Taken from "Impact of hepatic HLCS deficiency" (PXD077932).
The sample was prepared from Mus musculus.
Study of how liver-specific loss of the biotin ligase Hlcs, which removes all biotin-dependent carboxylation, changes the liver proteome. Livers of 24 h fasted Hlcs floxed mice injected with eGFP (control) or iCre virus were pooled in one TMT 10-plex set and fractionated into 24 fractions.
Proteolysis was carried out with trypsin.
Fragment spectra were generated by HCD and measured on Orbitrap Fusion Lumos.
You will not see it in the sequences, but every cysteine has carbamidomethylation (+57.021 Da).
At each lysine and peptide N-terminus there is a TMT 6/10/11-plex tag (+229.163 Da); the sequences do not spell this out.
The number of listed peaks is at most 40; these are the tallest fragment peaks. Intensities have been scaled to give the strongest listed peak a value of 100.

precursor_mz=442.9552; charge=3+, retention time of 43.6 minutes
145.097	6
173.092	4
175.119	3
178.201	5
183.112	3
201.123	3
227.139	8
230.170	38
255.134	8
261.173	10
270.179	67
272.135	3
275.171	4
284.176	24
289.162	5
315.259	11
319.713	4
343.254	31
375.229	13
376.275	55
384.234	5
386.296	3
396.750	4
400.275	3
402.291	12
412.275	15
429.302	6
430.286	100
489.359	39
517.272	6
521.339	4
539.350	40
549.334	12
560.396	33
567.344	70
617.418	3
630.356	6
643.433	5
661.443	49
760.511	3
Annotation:
* 376.275 = y1+ +K
* 489.359 = y2+ +L
* 560.396 = y3+ +A
* 661.443 = y4+ +T
* 760.511 = y5+ +V
* 343.254 = b1+ +L
* 430.286 = b2+ +S
* 567.344 = b3+ +H
* 284.176 = b3++
* 384.234 = b5++ +VT
* 643.433 = y4-H2O+
* 412.275 = b2-H2O+
* 549.334 = b3-H2O+
* 275.171 = b3-H2O++
* 375.229 = b5-H2O++
* 315.259 = a1+
* 402.291 = a2+
* 539.350 = a3+
* 145.097 = int. TA-CO
* 173.092 = int. TA
* 183.112 = int. VT-H2O
* 201.123 = int. VT
* 230.170 = whole tag
Suggested sequence: LSHVTALK, probability 99%
Modifications: only the fixed ones; Chemical formula: C55[13C]8H109N13[15N]2O15; Theoretical neutral mass: 1325.8437 Da; Mass error: +0.1 ppm; Share of listed intensity explained: 79%; Taxon: Mus musculus